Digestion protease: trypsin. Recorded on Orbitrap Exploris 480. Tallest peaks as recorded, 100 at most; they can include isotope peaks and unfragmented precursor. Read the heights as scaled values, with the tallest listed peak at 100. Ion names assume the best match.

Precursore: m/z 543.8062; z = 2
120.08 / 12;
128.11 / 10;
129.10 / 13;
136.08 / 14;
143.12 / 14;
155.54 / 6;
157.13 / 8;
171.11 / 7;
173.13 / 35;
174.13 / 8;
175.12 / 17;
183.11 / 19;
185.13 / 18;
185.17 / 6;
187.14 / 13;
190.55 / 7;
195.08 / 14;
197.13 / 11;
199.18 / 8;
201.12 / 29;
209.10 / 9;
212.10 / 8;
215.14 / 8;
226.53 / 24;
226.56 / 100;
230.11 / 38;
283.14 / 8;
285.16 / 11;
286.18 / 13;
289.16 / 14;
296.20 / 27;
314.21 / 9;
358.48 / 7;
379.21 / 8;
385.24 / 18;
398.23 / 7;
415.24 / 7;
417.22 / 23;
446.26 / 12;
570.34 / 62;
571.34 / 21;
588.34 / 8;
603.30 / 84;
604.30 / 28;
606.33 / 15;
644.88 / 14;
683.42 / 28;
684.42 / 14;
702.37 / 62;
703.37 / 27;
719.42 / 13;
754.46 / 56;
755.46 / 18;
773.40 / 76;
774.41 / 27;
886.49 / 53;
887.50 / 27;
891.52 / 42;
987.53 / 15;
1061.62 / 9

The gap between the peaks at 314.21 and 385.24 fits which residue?
The observed gap, 71.03, agrees with the residue mass of alanine (A), 71.04.

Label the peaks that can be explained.
175.12 y1; 289.16 y3; 417.22 y4; 603.30 y5; 702.37 y6; 773.40 y7; 886.49 y8; 987.53 y9; 201.12 b2; 314.21 b3; 385.24 b4; 183.11 b2-H2O; 296.20 b3-H2O; 173.13 a2; 143.12 int. AV-CO; 157.13 int. LA-CO; 171.11 int. AV; 185.13 int. LA; 187.14 int. TL-CO; 197.13 int. TL-H2O; 215.14 int. TL; 286.18 int. TLA; 174.13 a2 iso1; 604.30 y5 iso1; 703.37 y6 iso1; 774.41 y7 iso1; 887.50 y8 iso1

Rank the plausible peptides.
VTLAVWQGGR, very high, 99%
Likely co-fragmented peptide: TQIINGLHALPGQIR/3 at m/z 544.32, with 230.11 b2; 570.34 y5; 683.42 y6; 754.46 y7; 891.52 y8; 1061.62 b10